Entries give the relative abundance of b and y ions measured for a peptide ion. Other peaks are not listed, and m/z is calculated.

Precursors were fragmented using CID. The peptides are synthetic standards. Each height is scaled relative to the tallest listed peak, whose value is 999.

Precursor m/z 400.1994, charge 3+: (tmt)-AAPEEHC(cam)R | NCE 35
175.119 125 y1
236.608 500 y3++
301.207 400 b1
335.150 549 y2
365.650 25 y5++
372.244 937 b2
414.177 125 y6++
432.724 250 b6++
449.695 50 y7++
469.297 75 b3
472.209 599 y3
512.740 75 b7++
598.340 999 b4
601.251 287 y4
727.382 250 b5
730.294 62 y5
827.346 25 y6

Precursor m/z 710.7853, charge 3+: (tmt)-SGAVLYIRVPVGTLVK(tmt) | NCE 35
317.202 60 b1
374.224 60 b2
376.276 430 y1
445.261 200 b3
471.813 40 y7++
475.344 230 y2
521.347 30 y8++
544.329 320 b4
545.335 999 b8++
588.428 150 y3
594.869 90 b9++
599.398 70 y9++
643.395 90 b10++
655.940 40 y10++
657.413 519 b5
689.476 300 y4
692.929 250 b11++
721.440 30 b12++
737.471 210 y11++
746.497 370 y5
771.964 190 b13++
794.013 200 y12++
820.477 450 b6
828.506 170 b14++
843.548 120 y13++
845.566 100 y6
878.040 440 b15++
879.066 140 y14++
907.577 410 y15++
933.561 150 b7
942.619 839 y7
1041.687 220 y8
1089.662 40 b8
1188.730 40 b9
1197.788 20 y9
1310.872 10 y10
1384.851 10 b11
1473.935 10 y11
1656.005 10 b14
1755.073 20 b15

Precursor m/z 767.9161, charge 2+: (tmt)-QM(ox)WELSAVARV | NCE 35
274.187 10 y2
301.685 50 y6++
345.224 50 y3
358.229 220 b1
444.293 50 y4
505.264 140 b2
515.330 50 y5
589.305 70 y10++
602.362 120 y6
691.344 80 b3
709.377 999 b10++
715.446 430 y7
820.386 250 b4
844.489 90 y8
933.470 80 b5
1020.502 50 b6
1030.568 200 y9
1091.539 80 b7
1177.603 100 y10
1190.608 110 b8
1261.645 40 b9

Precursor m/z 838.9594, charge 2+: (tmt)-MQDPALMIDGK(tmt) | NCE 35
361.211 50 b1
376.276 90 y1
433.297 430 y2
489.269 80 b2
548.324 50 y3
604.296 999 b3
658.858 40 y10++
661.408 50 y4
772.386 50 b5
792.449 90 y5
885.470 40 b6
905.533 40 y6
976.570 20 y7
1016.511 50 b7
1073.623 979 y8
1129.595 60 b8
1188.650 60 y9
1244.622 450 b9
1301.643 20 b10
1316.708 40 y10

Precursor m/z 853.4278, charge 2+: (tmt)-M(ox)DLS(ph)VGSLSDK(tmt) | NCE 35
376.276 180 y1
377.206 60 b1
491.303 30 y2
492.233 70 b2
578.335 40 y3
605.317 30 b3
691.419 50 y4
772.315 999 b4
778.451 80 y5
835.472 310 y6
871.383 20 b5
928.405 20 b6
934.541 70 y7
1101.539 20 y8
1214.623 40 y9
1215.553 20 b9
1329.650 50 y10
1330.580 90 b10

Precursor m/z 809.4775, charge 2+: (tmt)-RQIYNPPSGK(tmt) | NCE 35
376.276 60 y1
386.271 80 b1
433.297 60 y2
452.764 20 b5++
501.290 20 b6++
514.330 30 b2
520.329 50 y3
549.817 10 b7++
593.333 20 b8++
617.382 140 y4
627.414 80 b3
714.435 999 y5
790.477 180 b4
828.478 100 y6
904.520 679 b5
991.541 100 y7
1001.573 50 b6
1098.626 10 b7
1104.625 50 y8
1185.658 30 b8
1232.684 80 y9
1242.679 40 b9

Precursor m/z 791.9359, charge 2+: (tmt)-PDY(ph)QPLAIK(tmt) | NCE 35
376.276 999 y1
385.771 10 y5++
442.250 769 b2
489.360 490 y2
560.397 519 y3
628.828 10 y8++
673.481 50 y4
685.280 250 b3
770.534 709 y5
813.338 480 b4
898.592 100 y6
910.391 60 b5
1023.475 480 b6
1094.512 410 b7
1141.622 490 y7
1207.596 699 b8
1256.649 40 y8

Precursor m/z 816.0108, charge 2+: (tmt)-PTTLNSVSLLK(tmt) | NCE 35
376.276 999 y1
394.776 38 y5++
428.271 230 b2
489.360 500 y2
529.318 461 b3
602.444 269 y3
642.402 730 b4
689.476 884 y4
756.445 538 b5
788.544 577 y5
843.477 423 b6
875.576 500 y6
942.546 461 b7
989.619 768 y7
1029.578 384 b8
1102.703 346 y8
1142.662 269 b9
1203.751 230 y9
1255.746 500 b10
1304.799 192 y10

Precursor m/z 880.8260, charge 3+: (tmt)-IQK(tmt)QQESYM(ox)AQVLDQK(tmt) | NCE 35
376.276 118 y1
504.334 646 y2
542.848 118 b5++
607.369 294 b6++
619.361 294 y3
650.885 235 b7++
732.445 999 y4
805.934 294 b9++
831.514 470 y5
841.453 294 b10++
905.482 529 b11++
906.954 118 y13++
955.016 588 b12++
956.629 176 b4
959.572 176 y6
1011.558 294 b13++
1030.609 235 y7
1069.072 764 b14++
1133.101 118 b15++
1149.612 59 y15++
1213.730 59 b6

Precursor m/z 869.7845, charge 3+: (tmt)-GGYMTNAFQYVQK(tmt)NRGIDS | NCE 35
507.276 400 b3
638.317 400 b4
739.365 600 b5
842.454 400 y12++
853.408 400 b6
924.445 999 b7
974.014 400 b13++
985.518 200 y15++
1018.584 200 y7
1031.035 400 b14++
1071.513 400 b8
1137.596 400 b16++
1146.643 200 y8
1161.081 200 y18++
1199.572 400 b9

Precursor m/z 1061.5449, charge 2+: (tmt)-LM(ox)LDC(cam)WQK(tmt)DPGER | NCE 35
458.236 999 y4
702.848 29 y9++
718.401 88 b4
832.931 29 b9++
974.489 29 b12++
1404.689 147 y9
1664.854 558 b9

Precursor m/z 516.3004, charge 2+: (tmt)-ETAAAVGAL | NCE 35
203.139 50 y2
260.160 350 y3
359.229 350 y4
430.266 150 y5
460.260 300 b2
501.303 500 y6
602.335 150 b4
673.388 400 y8
772.440 999 b6
829.462 200 b7
900.499 100 b8

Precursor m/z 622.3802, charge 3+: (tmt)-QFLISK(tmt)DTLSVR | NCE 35
274.187 10 y2
358.229 100 b1
361.219 10 y3
474.303 20 y4
505.297 140 b2
524.322 10 y7++
567.838 100 y8++
575.351 519 y5
588.381 90 b6++
645.895 999 b7++
680.922 80 y10++
690.378 40 y6
696.419 150 b8++
731.465 60 b4
752.961 100 b9++
754.456 360 y11++
796.477 260 b10++
818.497 130 b5
846.011 190 b11++
1134.668 40 y8